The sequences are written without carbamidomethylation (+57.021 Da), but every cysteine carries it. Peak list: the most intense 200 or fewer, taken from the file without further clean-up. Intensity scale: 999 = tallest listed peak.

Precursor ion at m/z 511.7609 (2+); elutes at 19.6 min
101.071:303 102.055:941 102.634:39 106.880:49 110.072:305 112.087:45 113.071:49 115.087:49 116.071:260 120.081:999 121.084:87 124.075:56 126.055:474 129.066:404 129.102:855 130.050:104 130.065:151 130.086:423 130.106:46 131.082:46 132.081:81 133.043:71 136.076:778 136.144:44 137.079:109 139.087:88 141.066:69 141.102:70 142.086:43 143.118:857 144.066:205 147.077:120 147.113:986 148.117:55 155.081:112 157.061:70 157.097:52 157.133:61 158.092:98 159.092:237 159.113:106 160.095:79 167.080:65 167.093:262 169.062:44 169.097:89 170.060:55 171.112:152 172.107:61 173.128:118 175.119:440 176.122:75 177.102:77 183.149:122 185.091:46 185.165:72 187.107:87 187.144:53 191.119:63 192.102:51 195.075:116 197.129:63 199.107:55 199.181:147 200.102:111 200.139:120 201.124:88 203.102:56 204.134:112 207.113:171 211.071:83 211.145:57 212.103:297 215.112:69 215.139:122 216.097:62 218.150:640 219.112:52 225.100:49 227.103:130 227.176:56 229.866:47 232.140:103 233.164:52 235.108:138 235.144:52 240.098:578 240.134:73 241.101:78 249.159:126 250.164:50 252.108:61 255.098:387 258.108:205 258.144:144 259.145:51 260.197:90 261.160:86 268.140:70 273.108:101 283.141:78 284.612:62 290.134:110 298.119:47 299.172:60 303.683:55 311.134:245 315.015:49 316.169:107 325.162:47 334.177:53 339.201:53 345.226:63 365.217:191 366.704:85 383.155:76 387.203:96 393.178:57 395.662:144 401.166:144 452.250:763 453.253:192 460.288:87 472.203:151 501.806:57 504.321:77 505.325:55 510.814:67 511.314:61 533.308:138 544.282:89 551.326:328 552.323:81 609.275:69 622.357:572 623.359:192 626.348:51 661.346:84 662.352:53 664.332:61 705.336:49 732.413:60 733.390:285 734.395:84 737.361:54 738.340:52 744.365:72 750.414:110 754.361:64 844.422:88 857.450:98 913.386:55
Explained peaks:
m/z 147.113: y(1) +K
m/z 218.150: y(2) +A
m/z 365.217: y(3) +F
m/z 452.250: y(4) +S
m/z 622.357: y(6) +AV
m/z 750.414: y(7) +Q
m/z 144.066: b(1) +(+42.01)-T
m/z 273.108: b(2) +E
m/z 401.166: b(3) +Q
m/z 472.203: b(4) +A
m/z 129.102: y(1)-H2O
m/z 130.086: y(1)-NH3
m/z 200.139: y(2)-H2O
m/z 201.124: y(2)-NH3
m/z 533.308: y(5)-H2O
m/z 733.390: y(7)-NH3
m/z 366.704: y(7)-H2O^2+
m/z 255.098: b(2)-H2O
m/z 383.155: b(3)-H2O
m/z 116.071: a(1)
m/z 240.134: internal AVS-H2O
m/z 258.144: internal AVS
m/z 299.172: internal QAV
m/z 334.177: internal VSF
m/z 101.071: immonium Q
m/z 102.055: immonium E
m/z 120.081: immonium F
m/z 121.084: immonium F 13C
m/z 148.117: y(1) 13C
m/z 259.145: internal AVS 13C
m/z 453.253: y(4) 13C
m/z 623.359: y(6) 13C
m/z 734.395: y(7)-NH3 13C
Matches:
  (+42.01)-TEQAVSFAK [0.99]
Precursor mass error: -0.8 ppm; Intensity explained: 42%; Backbone bonds with an ion: 8 of 8; Protein match: ADP/ATP translocase (PAL_GLEAN10002365, L5KCE8); Position in protein: 2-10; Order taken from the database: none

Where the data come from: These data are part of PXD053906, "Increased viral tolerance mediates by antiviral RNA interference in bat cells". Sample from Pteropus alecto. Experimental condition: strain: PaKi (bat kidney cell line); material: cell lysate immunoprecipitate; treatment: Sindbis virus (SINV-GFP) infection; dose: MOI 0.5; time: 24 h post infection; extract: IgG control pull-down. Peptides were produced with trypsin as the protease. Fragmentation: HCD; instrument: Q Exactive HF.